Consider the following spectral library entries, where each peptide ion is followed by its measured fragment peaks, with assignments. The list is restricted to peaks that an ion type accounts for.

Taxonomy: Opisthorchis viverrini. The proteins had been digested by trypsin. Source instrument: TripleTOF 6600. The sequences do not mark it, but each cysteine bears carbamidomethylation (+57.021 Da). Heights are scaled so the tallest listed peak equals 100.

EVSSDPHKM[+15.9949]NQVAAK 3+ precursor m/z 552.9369
129.103	2	y1-H2O
147.113	2	y1
201.124	21	a2
211.105	5	b2-H2O
218.156	2	y2
229.113	3	b2
272.091	3	int. SSD-H2O
290.100	4	int. SSD
298.132	3	b3-H2O
447.886	2	y12+++
453.257	2	y8++
476.898	9	y13+++
500.179	2	b5-H2O
505.227	2	b9-H2O++
516.299	2	y5
518.193	3	b5
546.938	100	precursor-H2O+++
561.796	2	y10-NH3++
662.335	2	y12-H2O++
671.315	3	y12++
705.861	2	y13-H2O++
706.343	3	y13-NH3++
777.403	3	y7
1042.550	3	y9
1075.605	5	y10-CH4SO
1139.598	46	y10
1254.634	5	y11
1341.666	8	y12
1421.648	2	b13-H2O
1428.693	73	y13
1492.667	4	b14-H2O
1510.708	2	b14
1527.746	5	y14
Reliability: 0.99